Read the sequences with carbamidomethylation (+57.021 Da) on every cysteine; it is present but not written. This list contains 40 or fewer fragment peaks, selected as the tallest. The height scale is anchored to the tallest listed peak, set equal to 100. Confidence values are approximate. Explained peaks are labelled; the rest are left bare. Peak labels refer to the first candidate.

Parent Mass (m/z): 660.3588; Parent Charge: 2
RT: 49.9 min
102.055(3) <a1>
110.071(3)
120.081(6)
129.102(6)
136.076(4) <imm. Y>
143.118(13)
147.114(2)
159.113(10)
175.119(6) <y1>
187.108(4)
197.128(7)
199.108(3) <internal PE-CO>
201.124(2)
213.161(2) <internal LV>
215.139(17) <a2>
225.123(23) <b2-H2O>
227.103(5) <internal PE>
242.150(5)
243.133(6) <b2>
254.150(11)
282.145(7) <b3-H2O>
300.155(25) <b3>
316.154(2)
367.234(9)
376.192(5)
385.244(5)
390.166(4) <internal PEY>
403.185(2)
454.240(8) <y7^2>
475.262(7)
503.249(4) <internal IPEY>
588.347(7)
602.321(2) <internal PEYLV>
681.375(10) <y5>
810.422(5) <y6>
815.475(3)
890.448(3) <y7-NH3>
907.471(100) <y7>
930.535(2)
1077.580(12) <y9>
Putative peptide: ELGIPEYLVMR [firm, 99%]
Mods: none
Formula: C60H98N14O17S
Precursor error: +5.7 ppm
Explained intensity: 69%
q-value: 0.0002
Protein: GMP synthase [glutamine-hydrolyzing] (guaA, B0MFA5)
Protein positions: 378-388
Observed mass: 1318.703 Da
Residues the ladder does not order: E1-L2, Y7-M10
Probably co-isolated: SVTDVVDIM[Oxidation]DANILVSGGR, 3+, precursor 659.67. Ions: b2 187.108, y4 376.192, b4 403.185, y5 475.262, y6 588.347, y8 815.475

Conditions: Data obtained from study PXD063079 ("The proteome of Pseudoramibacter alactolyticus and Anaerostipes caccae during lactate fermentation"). Species listed for the study: Anaerostipes caccae and Pseudoramibacter alactolyticus. Sample conditions: material: cells; time: mid-exponential phase. Proteolysis was carried out with trypsin. The measurements used Q Exactive as the mass spectrometer and HCD for fragmentation.